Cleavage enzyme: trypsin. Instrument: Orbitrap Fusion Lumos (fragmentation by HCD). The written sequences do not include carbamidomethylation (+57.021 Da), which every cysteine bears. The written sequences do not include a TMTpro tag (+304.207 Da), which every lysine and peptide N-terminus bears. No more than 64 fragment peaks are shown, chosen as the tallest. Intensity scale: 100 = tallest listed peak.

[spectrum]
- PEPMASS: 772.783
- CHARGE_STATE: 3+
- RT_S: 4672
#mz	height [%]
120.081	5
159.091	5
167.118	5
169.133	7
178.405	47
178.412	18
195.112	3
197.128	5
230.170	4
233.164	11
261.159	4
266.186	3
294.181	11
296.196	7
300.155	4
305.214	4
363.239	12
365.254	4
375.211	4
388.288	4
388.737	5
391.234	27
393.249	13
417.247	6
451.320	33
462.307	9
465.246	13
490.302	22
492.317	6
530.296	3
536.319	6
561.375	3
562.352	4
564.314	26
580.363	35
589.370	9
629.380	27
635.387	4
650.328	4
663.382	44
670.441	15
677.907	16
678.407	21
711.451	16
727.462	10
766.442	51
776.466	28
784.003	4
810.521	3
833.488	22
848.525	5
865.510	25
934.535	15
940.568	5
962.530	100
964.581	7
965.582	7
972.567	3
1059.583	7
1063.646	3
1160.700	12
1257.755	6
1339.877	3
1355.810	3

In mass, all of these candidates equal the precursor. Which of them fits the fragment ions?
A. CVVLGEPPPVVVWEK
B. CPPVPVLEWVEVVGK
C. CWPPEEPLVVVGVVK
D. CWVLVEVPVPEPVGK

Pick A, CVVLGEPPPVVVWEK.

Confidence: confident, 99%
Peak labels:
| m/z | ion |
|---|---|
| 159.091 | imm(W) |
| 167.118 | internal-PP-CO |
| 169.133 | internal-PV-CO |
| 195.112 | internal-PP |
| 197.128 | internal-PV |
| 294.181 | internal-PPV |
| 296.196 | internal-PVV |
| 300.155 | internal-LGE |
| 305.214 | cleaved tag |
| 375.211 | y3-NH3(2+) |
| 391.234 | internal-PPPV |
| 393.249 | internal-PPVV |
| 451.320 | y1 |
| 465.246 | b1 |
| 490.302 | internal-PPPVV |
| 492.317 | internal-PPVVV |
| 536.319 | a2 |
| 562.352 | y2-H2O |
| 564.314 | b2 |
| 580.363 | y2 |
| 589.370 | internal-PPPVVV |
| 629.380 | y8(2+) |
| 635.387 | a3 |
| 663.382 | b3 |
| 677.907 | y9(2+) |
| 678.407 | y9(2+)+i |
| 766.442 | y3 |
| 776.466 | b4 |
| 833.488 | b5 |
| 865.510 | y4 |
| 934.535 | a6 |
| 962.530 | b6 |
| 964.581 | y5 |
| 965.582 | y5+i |
| 1059.583 | b7 |
| 1063.646 | y6 |
| 1160.700 | y7 |
| 1257.755 | y8 |